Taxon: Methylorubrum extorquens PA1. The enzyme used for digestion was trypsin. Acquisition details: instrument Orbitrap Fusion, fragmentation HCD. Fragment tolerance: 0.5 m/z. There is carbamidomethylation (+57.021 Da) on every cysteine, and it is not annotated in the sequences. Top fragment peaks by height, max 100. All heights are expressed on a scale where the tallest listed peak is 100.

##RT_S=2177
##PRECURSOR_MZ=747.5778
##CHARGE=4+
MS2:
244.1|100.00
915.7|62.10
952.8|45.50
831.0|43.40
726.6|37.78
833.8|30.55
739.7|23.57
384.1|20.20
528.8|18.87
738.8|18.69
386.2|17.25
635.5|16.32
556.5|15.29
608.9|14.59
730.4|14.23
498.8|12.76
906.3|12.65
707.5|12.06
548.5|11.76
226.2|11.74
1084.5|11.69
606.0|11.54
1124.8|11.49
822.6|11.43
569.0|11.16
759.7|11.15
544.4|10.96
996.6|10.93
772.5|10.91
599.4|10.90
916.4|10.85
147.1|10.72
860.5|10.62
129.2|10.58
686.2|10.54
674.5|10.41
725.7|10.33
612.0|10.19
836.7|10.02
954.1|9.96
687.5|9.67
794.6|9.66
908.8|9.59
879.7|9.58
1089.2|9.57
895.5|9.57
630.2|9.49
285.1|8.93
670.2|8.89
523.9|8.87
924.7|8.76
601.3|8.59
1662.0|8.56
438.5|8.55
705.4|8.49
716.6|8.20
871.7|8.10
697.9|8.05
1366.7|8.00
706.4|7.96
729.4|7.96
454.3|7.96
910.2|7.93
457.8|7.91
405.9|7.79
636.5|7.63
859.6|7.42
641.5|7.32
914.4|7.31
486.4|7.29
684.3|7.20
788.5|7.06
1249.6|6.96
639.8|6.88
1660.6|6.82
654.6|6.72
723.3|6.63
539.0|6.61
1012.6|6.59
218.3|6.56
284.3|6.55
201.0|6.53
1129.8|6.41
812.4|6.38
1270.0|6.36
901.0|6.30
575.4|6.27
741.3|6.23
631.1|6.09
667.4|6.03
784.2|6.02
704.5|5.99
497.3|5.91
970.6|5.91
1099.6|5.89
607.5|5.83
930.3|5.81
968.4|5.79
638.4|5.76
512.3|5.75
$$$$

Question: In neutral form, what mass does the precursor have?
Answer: Result 2986.282 Da; calc: (m/z − 1.00728) × 4.

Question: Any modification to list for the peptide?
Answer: Modifications to report: none.

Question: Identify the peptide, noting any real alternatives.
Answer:
- MDHLAKDICPSAMGYHNQGHDSYDPK [99%]

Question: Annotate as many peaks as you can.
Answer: y(2) (244.1) | b(24)^3 (915.7) | y(17)^2 or y(25)^3 (952.8) | y(22)^3 (831.0) | y(19)^3 (726.6) | b(3) (384.1) | y(2)-H2O (226.2) | b(9) (1084.5) | y(13)^2 (759.7) | y(1) (147.1) | y(15)^2 (860.5) | y(19)^2 (1089.2) | b(5)^2 (285.1) | b(12)^2 (670.2) | y(9)^2 (523.9) | b(4) (497.3)

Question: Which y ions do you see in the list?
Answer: y1, y2, y9, y13, y15, y19 and y22.

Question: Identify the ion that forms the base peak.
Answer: Peak at m/z 244.1, assigned y(2): the last 2 residues (PK), charge 1+.

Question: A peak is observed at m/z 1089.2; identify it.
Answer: m/z 1089.2 corresponds to y(19)^2, i.e. the last 19 residues (ICPSAMGYHNQGHDSYDPK), charge 2+.

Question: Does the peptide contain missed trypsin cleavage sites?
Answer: 1 found, after K6.